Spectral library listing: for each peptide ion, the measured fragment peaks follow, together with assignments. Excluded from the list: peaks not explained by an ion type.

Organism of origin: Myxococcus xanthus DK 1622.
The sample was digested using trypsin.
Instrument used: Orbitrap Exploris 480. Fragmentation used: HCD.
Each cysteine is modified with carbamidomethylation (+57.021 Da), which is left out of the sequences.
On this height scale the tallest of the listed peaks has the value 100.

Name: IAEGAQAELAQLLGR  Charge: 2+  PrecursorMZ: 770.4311
257.126 10 int GAQ
258.108 23 int AEG
313.188 7 int LAQ
314.171 12 b3
329.143 25 int QAE
345.225 21 y3
414.236 12 a5
442.225 15 b5
458.310 20 y4
553.266 6 b6-NH3
570.285 18 b6
586.364 27 y5
641.326 8 b7
657.407 51 y6
678.368 10 y13^2
713.879 7 y14^2
761.414 8 parent-H2O^2
761.923 9 parent-NH3^2
866.414 10 b9-NH3
867.413 10 b9-NH3+i
899.533 69 y8
970.568 100 y9
1081.601 15 y10-NH3
1098.627 72 y10
1169.670 22 y11
1226.684 53 y12
1355.724 23 y13
Conf.: near certain